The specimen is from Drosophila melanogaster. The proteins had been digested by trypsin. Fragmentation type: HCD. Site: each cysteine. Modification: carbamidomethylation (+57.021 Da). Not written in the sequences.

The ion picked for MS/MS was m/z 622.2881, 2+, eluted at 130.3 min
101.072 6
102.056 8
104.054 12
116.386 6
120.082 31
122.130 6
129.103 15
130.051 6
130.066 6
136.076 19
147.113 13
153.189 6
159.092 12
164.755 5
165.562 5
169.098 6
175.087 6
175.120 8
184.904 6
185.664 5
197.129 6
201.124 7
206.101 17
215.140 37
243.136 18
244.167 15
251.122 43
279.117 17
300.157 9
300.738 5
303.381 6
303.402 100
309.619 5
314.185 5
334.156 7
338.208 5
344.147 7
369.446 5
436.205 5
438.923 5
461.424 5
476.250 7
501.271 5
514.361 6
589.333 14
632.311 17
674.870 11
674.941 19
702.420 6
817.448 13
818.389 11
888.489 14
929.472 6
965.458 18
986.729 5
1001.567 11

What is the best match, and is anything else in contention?
- MFFWMQEPK [almost certain]

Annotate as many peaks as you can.
101.072: imm Q
102.056: imm E
104.054: imm M
120.082: imm F
129.103: y1-H2O
147.113: y1
159.092: imm W
244.167: y2
251.122: a2
279.117: b2
501.271: y4
632.311: y5
818.389: y6
965.458: y7

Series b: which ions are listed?
b2.

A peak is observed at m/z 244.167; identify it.
Peak at m/z 244.167, assigned y2: the last 2 residues (PK), charge 1+.